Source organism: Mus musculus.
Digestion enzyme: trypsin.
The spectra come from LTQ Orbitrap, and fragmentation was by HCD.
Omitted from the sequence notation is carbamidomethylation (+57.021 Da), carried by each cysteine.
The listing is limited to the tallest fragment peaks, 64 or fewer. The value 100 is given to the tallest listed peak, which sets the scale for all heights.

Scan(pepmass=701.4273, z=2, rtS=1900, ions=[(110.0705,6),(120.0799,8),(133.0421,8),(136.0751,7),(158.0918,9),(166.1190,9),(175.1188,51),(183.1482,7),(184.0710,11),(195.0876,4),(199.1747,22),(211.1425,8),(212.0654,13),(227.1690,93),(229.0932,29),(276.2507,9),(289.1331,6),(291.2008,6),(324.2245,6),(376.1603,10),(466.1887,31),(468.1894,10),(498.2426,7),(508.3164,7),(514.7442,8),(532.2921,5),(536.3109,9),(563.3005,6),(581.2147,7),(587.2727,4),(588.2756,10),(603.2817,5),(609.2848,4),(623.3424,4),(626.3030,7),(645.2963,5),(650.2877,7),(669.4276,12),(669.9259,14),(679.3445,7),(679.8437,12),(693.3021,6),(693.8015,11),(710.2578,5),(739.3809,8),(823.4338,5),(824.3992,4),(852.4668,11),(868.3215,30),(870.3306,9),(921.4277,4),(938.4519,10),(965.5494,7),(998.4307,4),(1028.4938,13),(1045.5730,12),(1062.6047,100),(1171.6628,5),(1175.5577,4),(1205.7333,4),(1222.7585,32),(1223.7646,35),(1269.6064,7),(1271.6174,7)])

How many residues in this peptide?
Length: 11 residues.

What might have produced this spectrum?
[Dimethyl:2H(4)]-M[Oxidation]K[Dimethyl:2H(4)]PILLQGHER [0.90]

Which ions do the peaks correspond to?
110.07	Imm-H
158.09	y1-NH3
175.12	y1
276.25	b2-CH4SO
498.24	y4
626.30	y5
669.43	p-CH4SO++
669.93	p-CH4SO++ 13C
739.38	y6
852.47	y7
965.55	y8
1045.57	y9-NH3
1062.60	y9
1205.73	y10-NH3
1222.76	y10
1223.76	y10 13C

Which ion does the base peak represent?
What appears at m/z 1062.6047 is y9, namely the last 9 residues (PILLQGHER), charge 1+.

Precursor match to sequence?
A theoretical m/z of 701.4280 puts the error at -0.9 ppm.

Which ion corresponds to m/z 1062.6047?
The signal at m/z 1062.6047 corresponds to y9, namely the last 9 residues (PILLQGHER), charge 1+.

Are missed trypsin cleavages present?
Missed cleavages: none.